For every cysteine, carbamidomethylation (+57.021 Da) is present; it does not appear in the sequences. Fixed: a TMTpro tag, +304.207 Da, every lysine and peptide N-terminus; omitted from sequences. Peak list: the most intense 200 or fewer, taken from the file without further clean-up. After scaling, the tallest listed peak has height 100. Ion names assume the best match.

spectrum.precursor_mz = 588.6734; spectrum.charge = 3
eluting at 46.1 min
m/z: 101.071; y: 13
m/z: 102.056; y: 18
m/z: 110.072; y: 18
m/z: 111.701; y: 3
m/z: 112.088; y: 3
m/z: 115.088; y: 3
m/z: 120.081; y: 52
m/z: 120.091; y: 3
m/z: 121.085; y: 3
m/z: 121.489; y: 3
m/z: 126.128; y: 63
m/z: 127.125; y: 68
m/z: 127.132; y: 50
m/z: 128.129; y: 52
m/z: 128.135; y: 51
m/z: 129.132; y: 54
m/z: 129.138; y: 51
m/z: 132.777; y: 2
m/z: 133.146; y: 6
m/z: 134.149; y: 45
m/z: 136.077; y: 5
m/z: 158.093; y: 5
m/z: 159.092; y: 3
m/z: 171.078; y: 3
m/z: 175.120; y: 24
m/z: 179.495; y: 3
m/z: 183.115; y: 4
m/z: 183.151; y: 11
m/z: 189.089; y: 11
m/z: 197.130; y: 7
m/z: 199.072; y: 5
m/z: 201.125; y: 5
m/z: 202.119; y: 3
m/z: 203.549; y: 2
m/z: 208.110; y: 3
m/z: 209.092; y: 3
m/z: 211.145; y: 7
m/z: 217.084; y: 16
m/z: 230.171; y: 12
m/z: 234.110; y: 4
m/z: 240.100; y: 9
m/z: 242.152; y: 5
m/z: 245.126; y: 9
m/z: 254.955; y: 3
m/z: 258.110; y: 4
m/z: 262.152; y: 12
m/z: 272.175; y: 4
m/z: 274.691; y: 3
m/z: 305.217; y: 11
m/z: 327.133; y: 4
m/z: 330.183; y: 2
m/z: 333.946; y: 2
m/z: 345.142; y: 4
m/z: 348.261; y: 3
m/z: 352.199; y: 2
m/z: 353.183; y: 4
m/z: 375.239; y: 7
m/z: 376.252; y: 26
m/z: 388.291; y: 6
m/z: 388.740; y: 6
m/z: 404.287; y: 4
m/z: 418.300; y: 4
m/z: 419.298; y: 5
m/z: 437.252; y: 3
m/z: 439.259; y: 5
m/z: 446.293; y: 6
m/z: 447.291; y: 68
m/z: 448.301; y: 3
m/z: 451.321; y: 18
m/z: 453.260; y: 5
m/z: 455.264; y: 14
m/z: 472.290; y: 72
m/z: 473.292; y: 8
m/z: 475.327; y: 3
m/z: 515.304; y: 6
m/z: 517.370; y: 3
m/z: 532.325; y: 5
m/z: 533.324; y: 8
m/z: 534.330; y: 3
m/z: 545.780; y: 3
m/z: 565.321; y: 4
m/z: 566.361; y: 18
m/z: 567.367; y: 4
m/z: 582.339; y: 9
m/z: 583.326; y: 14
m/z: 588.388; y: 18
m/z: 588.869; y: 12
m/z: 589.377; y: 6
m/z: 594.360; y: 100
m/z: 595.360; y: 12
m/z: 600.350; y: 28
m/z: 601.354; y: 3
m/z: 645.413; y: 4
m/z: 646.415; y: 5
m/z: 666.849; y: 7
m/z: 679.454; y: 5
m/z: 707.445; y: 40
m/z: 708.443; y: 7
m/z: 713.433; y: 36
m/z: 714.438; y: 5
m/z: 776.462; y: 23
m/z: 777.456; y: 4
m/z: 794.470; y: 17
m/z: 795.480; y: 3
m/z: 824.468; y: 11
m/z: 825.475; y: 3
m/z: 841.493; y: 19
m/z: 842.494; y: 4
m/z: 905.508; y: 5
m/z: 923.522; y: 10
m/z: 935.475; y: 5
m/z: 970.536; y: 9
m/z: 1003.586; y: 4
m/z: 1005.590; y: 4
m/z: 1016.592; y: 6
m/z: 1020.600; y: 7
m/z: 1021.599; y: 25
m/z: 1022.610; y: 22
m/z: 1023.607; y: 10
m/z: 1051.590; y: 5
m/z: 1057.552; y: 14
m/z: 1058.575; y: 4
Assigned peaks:
175.120,y1
262.152,y2
375.239,y3
472.290,y4
600.350,y5
713.433,y6
841.493,y7
970.536,y8
376.252,b1
447.291,b2
594.360,b3
707.445,b4
794.470,b5
923.522,b6
1051.590,b7
158.093,y1-NH3
245.126,y2-NH3
455.264,y4-NH3
582.339,y5-H2O
583.326,y5-NH3
824.468,y7-NH3
776.462,b5-H2O
905.508,b6-H2O
348.261,a1
419.298,a2
566.361,a3
679.454,a4
183.115,int(LS-H2O)
183.151,int(PL-CO)
189.089,int(SE-CO)
199.072,int(SE-H2O)
201.125,int(LS)
211.145,int(PL)
217.084,int(SE)
240.100,int(EQ-H2O)
242.152,int(QL)
258.110,int(EQ)
327.133,int(SEQ-H2O)
345.142,int(SEQ)
101.071,immonium Q
102.056,immonium E
112.088,immonium R-NH3
120.081,immonium F
305.217,whole tag
126.128,tag reporter
127.125,tag reporter
127.132,tag reporter
128.129,tag reporter
128.135,tag reporter
129.132,tag reporter
129.138,tag reporter
133.146,tag reporter
134.149,tag reporter
121.085,immonium F M+1
473.292,y4 M+1
567.367,a3 M+1
595.360,b3 M+1
601.354,y5 M+1
708.443,b4 M+1
714.438,y6 M+1
795.480,b5 M+1
825.475,y7-NH3 M+1
842.494,y7 M+1
Sequence: AAFLSEQLQPLSR
Certainty: very high, 99%
PTMs: only the fixed ones | Chemical formula: C73[13C]7H131N19[15N]2O23 | Share of listed intensity explained: 78% | Bonds covered: 12 of 12 | Organism: Mus musculus | Precursor neutral mass: 1762.998 Da | Stretches of unproven order: none

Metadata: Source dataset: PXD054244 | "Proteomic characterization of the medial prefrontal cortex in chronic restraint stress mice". The sample was obtained from Mus musculus. Conditions of this sample: material: medial prefrontal cortex. Digestion: trypsin. These spectra were measured on Orbitrap Fusion Lumos.